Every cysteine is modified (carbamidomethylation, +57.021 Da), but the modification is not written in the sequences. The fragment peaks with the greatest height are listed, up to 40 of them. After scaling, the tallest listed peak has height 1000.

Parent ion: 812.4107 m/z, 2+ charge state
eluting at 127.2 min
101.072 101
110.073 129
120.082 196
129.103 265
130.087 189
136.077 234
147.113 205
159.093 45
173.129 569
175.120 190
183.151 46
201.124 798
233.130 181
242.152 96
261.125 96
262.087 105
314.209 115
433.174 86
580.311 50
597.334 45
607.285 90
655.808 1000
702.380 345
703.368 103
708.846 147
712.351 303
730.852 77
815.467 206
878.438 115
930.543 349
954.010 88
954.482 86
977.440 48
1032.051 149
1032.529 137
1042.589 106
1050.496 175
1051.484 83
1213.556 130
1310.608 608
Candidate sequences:
#1 SILPYGDSMDRIEK 90%
Mods: none; Calculated mass: 1622.7974 Da; Precursor mass error: +5.8 ppm; Explained intensity: 64%; Bond coverage: 6 of 13; Protein match: Collagen alpha-1(XVII) chain (COL17A1, Q9UMD9); Location: 508-521; Taxon: Homo sapiens; Observed mass: 1622.807 Da; Order not shown by the fragments: S1-I2, G6-D7, S8-E13
Fragment ions: 129.103 = y1-H2O, 130.087 = y1-NH3, 136.077 = immonium Y, 147.113 = y1, 173.129 = a2, 201.124 = b2, 233.130 = int. PY-CO, 261.125 = int. PY, 314.209 = b3, 433.174 = int. PYGD, 607.285 = y10++, 655.808 = y11++, 712.351 = y12++, 878.438 = y7, 1050.496 = y9, 1213.556 = y10, 1310.608 = y11

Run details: The sample material stems from Homo sapiens. Recorded for this sample: material: cell line; clinical group: cervical cancer; strain: ME180. enzyme=trypsin. These are HCD spectra.